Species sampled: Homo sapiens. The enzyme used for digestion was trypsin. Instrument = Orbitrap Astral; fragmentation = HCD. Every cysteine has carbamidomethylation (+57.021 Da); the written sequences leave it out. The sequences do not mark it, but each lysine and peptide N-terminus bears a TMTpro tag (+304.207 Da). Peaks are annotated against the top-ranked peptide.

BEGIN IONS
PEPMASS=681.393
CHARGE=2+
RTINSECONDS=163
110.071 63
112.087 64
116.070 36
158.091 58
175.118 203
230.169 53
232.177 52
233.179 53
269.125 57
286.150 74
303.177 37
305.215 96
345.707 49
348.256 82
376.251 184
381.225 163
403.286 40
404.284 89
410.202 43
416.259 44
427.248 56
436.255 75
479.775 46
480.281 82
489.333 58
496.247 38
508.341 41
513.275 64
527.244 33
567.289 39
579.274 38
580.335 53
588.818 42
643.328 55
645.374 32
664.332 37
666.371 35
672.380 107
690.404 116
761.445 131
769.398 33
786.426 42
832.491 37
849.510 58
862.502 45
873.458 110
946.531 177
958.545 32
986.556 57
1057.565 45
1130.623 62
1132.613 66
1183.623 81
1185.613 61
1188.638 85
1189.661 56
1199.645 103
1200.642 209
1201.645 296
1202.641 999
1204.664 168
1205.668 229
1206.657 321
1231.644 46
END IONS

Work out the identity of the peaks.
* 175.118 = y1
* 303.177 = y2
* 416.259 = y3
* 672.380 = y6
* 786.426 = y7
* 873.458 = y8
* 986.556 = y9
* 376.251 = b1
* 489.333 = b2
* 690.404 = b4
* 761.445 = b5
* 832.491 = b6
* 946.531 = b7
* 158.091 = y1-17
* 286.150 = y2-17
* 513.275 = y4-17
* 769.398 = y7-17
* 348.256 = a1
* 112.087 = immonium R-17
* 305.215 = whole tag

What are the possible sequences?
  ALSNAANLQR | near certain, 99%

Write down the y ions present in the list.
y1, y2, y3, y6, y7, y8 and y9.